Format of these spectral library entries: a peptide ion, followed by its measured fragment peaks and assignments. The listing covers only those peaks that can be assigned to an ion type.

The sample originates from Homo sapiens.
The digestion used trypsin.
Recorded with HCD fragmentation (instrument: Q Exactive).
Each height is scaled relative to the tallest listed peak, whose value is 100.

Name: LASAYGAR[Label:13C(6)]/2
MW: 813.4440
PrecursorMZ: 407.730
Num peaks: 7
157.134 48 a_2
181.140 25 y_1
185.130 30 b_2
472.260 27 y_4
543.300 16 y_5
630.329 100 y_6
701.364 37 y_7
Chance of being right: 0.99

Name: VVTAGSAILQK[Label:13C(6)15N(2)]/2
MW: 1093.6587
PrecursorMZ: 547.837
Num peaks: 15
145.097 18 int(TA-28)
155.127 9 y_1
171.150 100 a_2
173.093 13 int(TA)
199.145 46 b_2
201.124 8 int(VT)
283.185 15 y_2
329.182 9 int(VTAG)
353.217 9 b_4-18
396.270 11 y_3
580.396 9 y_5
667.412 9 y_6
724.452 37 y_7
795.473 30 y_8
896.536 66 y_9
Chance of being right: 0.99

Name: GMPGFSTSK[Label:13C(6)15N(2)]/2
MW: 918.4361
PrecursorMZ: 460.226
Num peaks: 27
104.053 1 immonium M
120.081 7 immonium F
127.087 6 int(PG-28)
137.117 11 y_1-18
155.082 16 int(PG)
155.127 10 y_1
161.075 39 a_2
177.102 2 int(GF-28)
189.070 11 b_2
205.098 2 int(GF)
224.149 3 y_2-18
235.110 2 int(FS)
242.159 9 y_2
292.129 2 int(GFS)
302.150 6 int(PGF)
343.208 7 y_3
357.192 5 y_7-18(2+)
366.195 100 y_7(2+)
389.183 3 int(PGFS)
430.240 12 y_4
490.227 2 int(PGFST)
559.299 2 y_5-18
577.312 13 y_5
616.319 3 y_6-18
634.330 54 y_6
713.370 5 y_7-18
731.382 55 y_7
Chance of being right: 0.99

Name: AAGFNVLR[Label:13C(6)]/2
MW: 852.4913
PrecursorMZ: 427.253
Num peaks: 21
115.087 66 a_2
120.081 48 immonium F
143.082 44 b_2
164.113 4 y_1-17
177.103 20 int(GF-28)
181.139 25 y_1
200.103 8 b_3
205.098 4 int(GF)
262.119 5 int(FN)
277.198 4 y_2-17
294.222 13 y_2
319.141 7 int(GFN)
327.706 5 y_5(2+)
393.291 12 y_3
418.209 4 int(GFNV)
490.308 7 y_4-17
507.336 41 y_4
654.400 17 y_5
694.401 5 y_6-17
711.425 100 y_6
782.458 13 y_7
Chance of being right: 0.99

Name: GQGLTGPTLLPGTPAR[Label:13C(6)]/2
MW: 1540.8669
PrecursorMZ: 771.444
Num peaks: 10
101.072 24 immonium Q
186.088 32 b_2
243.109 55 b_3
254.150 16 int(GLT-18)
272.160 20 int(GLT)
349.229 22 y_3
604.352 100 y_6
717.432 27 y_7
1085.647 85 y_11
1186.692 75 y_12
Chance of being right: 0.99